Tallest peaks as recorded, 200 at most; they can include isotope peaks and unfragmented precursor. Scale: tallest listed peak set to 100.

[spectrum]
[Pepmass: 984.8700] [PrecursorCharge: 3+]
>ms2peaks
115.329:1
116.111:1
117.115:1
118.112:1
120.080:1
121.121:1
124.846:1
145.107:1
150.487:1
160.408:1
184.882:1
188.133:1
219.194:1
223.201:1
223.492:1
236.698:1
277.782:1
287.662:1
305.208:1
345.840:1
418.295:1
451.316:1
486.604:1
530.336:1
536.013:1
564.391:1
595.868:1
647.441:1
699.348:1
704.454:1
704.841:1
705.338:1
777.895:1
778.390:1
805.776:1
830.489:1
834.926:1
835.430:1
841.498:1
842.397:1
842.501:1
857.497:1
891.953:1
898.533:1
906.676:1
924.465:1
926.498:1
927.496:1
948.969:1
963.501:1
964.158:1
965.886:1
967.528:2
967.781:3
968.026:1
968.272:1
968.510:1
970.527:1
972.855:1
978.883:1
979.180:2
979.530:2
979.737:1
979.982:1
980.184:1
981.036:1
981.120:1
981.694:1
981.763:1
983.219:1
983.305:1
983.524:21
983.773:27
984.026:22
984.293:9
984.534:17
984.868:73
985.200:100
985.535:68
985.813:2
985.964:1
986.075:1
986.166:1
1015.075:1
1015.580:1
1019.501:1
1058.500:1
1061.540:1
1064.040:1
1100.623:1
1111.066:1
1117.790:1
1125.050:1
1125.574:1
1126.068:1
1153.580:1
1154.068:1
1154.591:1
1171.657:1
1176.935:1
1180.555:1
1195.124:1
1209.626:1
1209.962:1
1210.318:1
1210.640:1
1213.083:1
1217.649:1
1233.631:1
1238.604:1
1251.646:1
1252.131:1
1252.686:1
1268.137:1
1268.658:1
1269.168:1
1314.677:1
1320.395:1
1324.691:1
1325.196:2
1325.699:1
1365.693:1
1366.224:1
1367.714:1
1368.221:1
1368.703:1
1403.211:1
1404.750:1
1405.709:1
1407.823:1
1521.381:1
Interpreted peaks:
| m/z | ion |
|---|---|
| 116.111 | reporter ion |
| 117.115 | reporter ion |
| 118.112 | reporter ion |
| 121.121 | reporter ion |
| 418.295 | b1 |
| 451.316 | y1 |
| 647.441 | y3 |
| 704.454 | y4 |
| 898.533 | y6 |
| 924.465 | b5 |
| 970.527 | y16-H2O++ |
| 978.883 | p-H2O+++ |
| 979.180 | p-NH3+++ |
| 984.868 | p+++ |
| 985.200 | p+++ M+1 |
| 985.535 | p+++ M+2 |
| 1015.075 | y17++ |
| 1015.580 | y17++ M+1 |
| 1100.623 | y8 |
| 1125.050 | b18++ |
| 1153.580 | b19++ |
| 1171.657 | y9 |
| 1180.555 | b8 |
| 1251.646 | b21++ |
| 1268.137 | y21++ |
Candidate: [iTRAQ8plex]-IFEDDAGQLDFLIATTGHGPVK[iTRAQ8plex]
Chance of being right: 0.80
Next best: another sequence or form, 0.20
Observed mass: 2951.588 Da

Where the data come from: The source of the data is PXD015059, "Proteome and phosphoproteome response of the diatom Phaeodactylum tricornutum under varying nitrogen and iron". Sample organism: Phaeodactylum tricornutum. The sample: material: cells. Protein digestion was performed with trypsin. The mass spectrometer was LTQ Orbitrap Velos.